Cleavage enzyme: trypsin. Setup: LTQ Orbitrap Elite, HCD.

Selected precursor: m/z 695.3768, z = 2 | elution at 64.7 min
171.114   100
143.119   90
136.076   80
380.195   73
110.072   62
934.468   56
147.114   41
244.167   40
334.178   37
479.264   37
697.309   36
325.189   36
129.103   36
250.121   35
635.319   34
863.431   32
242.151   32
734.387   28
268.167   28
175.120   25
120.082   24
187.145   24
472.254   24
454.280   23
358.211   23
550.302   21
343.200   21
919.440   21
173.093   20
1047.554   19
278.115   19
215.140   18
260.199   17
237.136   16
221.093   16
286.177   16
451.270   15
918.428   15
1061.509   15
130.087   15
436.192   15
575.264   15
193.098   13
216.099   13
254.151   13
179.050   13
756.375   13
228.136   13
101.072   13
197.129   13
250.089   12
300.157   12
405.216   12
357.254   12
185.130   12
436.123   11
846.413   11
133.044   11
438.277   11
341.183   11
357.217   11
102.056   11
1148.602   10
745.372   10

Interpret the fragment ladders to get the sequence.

Charge 2+ and m/z 695.3768 put the neutral mass of the precursor at 1388.739 Da.

y ladder, read from the C-terminal end, beginning with water plus a proton (19.018):
y1 147.114: +128.096 = K
y2 244.167: +97.053 = P
y3 358.211: +114.044 = N
y4 472.254: +114.043 = N
y5 635.319: +163.065 = Y
y6 734.387: +99.068 = V
y7 863.431: +129.044 = E
y8 934.468: +71.037 = A
y9 1047.554: +113.086 = L/I
y10 1148.602: +101.048 = T
Subtracting the last y ion from MH+: 241.14 = a gap that may be L/I + Q (this step gives no order)

Reading the b ions from the N-terminus, with a proton (1.007) as the start:
b2 171.114: +170.107 = a gap that may be A + V, or G + L/I (this step gives no order)
b3 242.151: +71.037 = A
b4 343.200: +101.049 = T

These steps get as far as [gap 170.107]ATLAEVYNNPK, leaving the gaps open. L stands for leucine or isoleucine, which have the same mass.

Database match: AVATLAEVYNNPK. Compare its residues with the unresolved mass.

AV accounts for the 170.107 gap (calc. 170.106).
Calculated mass 1388.730 Da; observed 1388.739 Da.

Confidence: confident
Labelled peaks: 102.056 is Imm-E, 129.103 is y1-H2O, 130.087 is y1-NH3, 136.076 is Imm-Y, 143.119 is a2, 147.114 is y1, 171.114 is b2, 173.093 is int. AT, 185.130 is int. LA, 187.145 is int. TL-CO, 197.129 is int. TL-H2O, 215.140 is int. TL, 242.151 is b3, 244.167 is y2, 250.121 is int. YN-CO, 268.167 is int. ATL-H2O, 278.115 is int. YN, 286.177 is int. ATL, 300.157 is int. AEV, 325.189 is b4-H2O, 341.183 is y3-NH3, 343.200 is b4, 357.217 is int. ATLA, 358.211 is y3, 438.277 is b5-H2O, 472.254 is y4, 635.319 is y5, 734.387 is y6, 863.431 is y7, 934.468 is y8, 1047.554 is y9, 1148.602 is y10